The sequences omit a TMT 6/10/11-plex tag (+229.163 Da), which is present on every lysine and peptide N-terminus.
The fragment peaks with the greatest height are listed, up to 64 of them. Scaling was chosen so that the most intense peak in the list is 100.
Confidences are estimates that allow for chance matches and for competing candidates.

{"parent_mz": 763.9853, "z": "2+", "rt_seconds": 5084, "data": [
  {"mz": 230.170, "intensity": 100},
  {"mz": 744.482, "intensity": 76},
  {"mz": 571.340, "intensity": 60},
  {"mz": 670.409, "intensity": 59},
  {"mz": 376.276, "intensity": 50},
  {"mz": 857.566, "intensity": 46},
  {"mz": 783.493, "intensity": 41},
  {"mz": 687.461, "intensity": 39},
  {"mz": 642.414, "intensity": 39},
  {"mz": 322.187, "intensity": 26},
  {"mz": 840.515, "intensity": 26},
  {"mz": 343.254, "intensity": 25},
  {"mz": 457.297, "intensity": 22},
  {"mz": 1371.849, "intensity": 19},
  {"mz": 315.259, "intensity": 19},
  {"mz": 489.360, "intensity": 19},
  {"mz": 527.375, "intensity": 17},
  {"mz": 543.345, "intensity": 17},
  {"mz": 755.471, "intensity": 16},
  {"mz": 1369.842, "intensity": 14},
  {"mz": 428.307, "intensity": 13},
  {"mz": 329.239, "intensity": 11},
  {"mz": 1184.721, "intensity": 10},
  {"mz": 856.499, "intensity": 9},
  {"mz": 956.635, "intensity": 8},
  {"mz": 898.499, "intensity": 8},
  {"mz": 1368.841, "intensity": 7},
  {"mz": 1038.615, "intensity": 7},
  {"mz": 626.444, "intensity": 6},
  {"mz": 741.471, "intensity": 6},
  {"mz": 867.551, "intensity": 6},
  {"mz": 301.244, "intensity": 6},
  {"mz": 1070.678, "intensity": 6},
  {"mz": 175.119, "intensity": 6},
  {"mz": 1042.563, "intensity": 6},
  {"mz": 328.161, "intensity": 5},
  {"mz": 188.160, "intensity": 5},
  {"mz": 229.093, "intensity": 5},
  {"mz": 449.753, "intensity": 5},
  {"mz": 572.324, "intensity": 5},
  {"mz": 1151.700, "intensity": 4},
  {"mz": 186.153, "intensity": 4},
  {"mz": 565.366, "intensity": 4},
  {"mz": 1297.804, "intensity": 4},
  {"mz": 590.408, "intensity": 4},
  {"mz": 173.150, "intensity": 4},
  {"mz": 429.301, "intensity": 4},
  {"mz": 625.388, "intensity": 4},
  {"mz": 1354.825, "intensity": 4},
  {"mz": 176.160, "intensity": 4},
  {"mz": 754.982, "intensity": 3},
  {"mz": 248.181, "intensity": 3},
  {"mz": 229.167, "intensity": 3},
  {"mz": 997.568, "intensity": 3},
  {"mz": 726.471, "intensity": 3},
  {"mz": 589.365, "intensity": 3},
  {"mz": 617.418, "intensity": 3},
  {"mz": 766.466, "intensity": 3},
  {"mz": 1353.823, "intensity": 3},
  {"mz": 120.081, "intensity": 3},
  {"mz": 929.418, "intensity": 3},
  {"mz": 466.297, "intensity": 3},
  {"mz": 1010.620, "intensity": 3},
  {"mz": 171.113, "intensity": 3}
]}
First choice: LNNVLGPTLK
Confidence in the match: 0.99
Formula: C64[13C]8H125N15[15N]2O18
Precursor mass error: -2.4 ppm
Backbone bonds with an ion: 9 of 9
Residues whose order the peaks leave open: none
Annotation: 171.113 [internal LG]; 229.093 [internal NN]; 230.170 [cleaved tag]; 315.259 [a1]; 328.161 [internal NNV]; 343.254 [b1]; 376.276 [y1]; 429.301 [a2]; 457.297 [b2]; 489.360 [y2]; 543.345 [a3]; 571.340 [b3]; 590.408 [y3]; 642.414 [a4]; 670.409 [b4]; 687.461 [y4]; 726.471 [y5-H2O]; 744.482 [y5]; 754.982 [parent-H2O(2+)]; 755.471 [parent-NH3(2+)]; 766.466 [b5-NH3]; 783.493 [b5]; 840.515 [b6]; 857.566 [y6]; 956.635 [y7]; 1010.620 [a8]; 1038.615 [b8]; 1070.678 [y8]; 1151.700 [b9]; 1184.721 [y9]

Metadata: Derived from Drosophila melanogaster. Conditions of this sample: run type: fraction series; strain: w1118; material: thorax (skeletal muscle), male; mixed conditions: age 1 week and 8 weeks; fraction: 14. Enzymatic digestion was performed using trypsin. How were the spectra acquired? On Orbitrap Fusion, using HCD.